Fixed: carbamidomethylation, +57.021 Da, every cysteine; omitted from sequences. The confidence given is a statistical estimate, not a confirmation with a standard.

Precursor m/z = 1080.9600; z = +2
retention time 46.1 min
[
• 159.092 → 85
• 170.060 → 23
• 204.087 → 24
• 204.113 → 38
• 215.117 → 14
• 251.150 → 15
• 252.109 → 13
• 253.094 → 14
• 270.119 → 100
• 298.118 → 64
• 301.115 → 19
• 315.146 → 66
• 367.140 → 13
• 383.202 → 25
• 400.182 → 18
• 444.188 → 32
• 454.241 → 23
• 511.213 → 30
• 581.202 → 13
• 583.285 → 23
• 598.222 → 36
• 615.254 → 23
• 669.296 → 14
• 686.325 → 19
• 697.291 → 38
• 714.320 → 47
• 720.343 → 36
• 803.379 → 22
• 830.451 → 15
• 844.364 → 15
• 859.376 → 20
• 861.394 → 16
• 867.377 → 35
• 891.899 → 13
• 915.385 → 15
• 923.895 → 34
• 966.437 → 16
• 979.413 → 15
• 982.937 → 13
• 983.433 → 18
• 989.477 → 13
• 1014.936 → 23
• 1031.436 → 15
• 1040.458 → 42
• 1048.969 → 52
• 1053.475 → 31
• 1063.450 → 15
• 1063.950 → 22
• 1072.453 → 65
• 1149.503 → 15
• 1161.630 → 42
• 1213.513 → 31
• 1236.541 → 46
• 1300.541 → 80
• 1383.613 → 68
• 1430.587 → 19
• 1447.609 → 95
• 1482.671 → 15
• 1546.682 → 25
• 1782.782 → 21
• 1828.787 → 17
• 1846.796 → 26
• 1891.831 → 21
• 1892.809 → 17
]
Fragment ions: 270.119 (y2); 1447.609 (y12); 159.092 (immonium W); 1300.541 (y11); 1383.613 (y12-64); 315.146 (b2); 1072.453 (parent-17^2); 298.118 (b2-17); 1048.969 (parent-64^2); 714.320 (b6); 1236.541 (y11-64); 697.291 (b6-17); 720.343 (y6); 598.222 (b5-17); 867.377 (y7); 923.895 (y16^2); 444.188 (b3); 1213.513 (y10); 1053.475 (y9); 1846.796 (y16); 1546.682 (y13); 383.202 (y3); 615.254 (b5); 1014.936 (b17^2); 454.241 (y4); 583.285 (y5); 803.379 (y7-64); 1782.782 (y16-64); 1891.831 (b16); 859.376 (y15^2); 686.325 (a6); 1430.587 (y12-17); 301.115 (int. EGN); 400.182 (int. EGNV); 1828.787 (y16-18); 861.394 (b7); 966.437 (y8); 844.364 (b7-17); 1482.671 (y13-64); 915.385 (y16-17^2); 979.413 (y17-17^2); 1149.503 (y10-64); 251.150 (int. LH); 253.094 (y2-17); 891.899 (y16-64^2); 989.477 (y9-64); 252.109 (y2-18)
Interpretation: WQEGNVFSCSVM[+15.9949]HEALHN
P(correct): 0.99
Molecular formula: C92H133N27O30S2; Intensity explained: 81%; Protein: Immunoglobulin heavy constant gamma 4 (IGHG4, P01861); Protein's organism: Homo sapiens; Order not shown by the fragments: W1-Q2, G4-N5

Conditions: The sample is from Homo sapiens. Recorded for this sample: material: serum antibodies; extract: desmoglein affinity-purified (bound) fraction; method: LC-MS/MS, Q Exactive Plus. Fragmentation type: HCD.